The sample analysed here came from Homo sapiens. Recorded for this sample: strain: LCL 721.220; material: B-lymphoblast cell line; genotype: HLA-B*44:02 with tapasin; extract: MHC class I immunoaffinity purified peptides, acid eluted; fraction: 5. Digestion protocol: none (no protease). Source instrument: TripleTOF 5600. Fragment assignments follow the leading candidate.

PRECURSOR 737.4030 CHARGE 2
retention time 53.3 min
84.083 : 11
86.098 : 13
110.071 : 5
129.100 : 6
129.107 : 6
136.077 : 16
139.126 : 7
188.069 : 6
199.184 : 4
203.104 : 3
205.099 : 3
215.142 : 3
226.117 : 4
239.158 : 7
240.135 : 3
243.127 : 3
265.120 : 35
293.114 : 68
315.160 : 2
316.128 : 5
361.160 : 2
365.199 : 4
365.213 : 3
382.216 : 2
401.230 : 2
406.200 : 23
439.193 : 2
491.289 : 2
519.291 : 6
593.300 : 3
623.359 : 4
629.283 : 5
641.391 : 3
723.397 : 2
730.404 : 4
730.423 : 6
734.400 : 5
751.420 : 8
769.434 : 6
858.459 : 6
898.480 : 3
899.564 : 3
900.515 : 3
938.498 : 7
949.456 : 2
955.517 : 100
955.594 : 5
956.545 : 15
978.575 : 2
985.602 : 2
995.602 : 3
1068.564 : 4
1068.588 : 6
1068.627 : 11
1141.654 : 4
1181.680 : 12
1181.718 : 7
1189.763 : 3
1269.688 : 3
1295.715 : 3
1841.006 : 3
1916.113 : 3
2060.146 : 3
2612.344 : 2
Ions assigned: 205.10 (y1), 730.40 (y5), 858.46 (y6), 955.52 (y7), 1068.59 (y8), 1181.68 (y9), 293.11 (b2), 406.20 (b3), 519.29 (b4), 900.52 (b7), 1141.65 (b9), 1269.69 (b10), 316.13 (y2-NH3), 938.50 (y7-NH3), 265.12 (a2), 491.29 (a4), 86.10 (imm L/I), 136.08 (imm Y)
Proposed peptides: {"YEILPQRIQQW": "secure, 99%"}
Modified residues: none
Error: +9.4 ppm
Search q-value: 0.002
Protein: CXXC-type zinc finger protein 1 (CXXC1, Q9P0U4)
Position in protein: 405-415
Species: Homo sapiens
Residues whose order the peaks leave open: Y1-E2, I8-Q9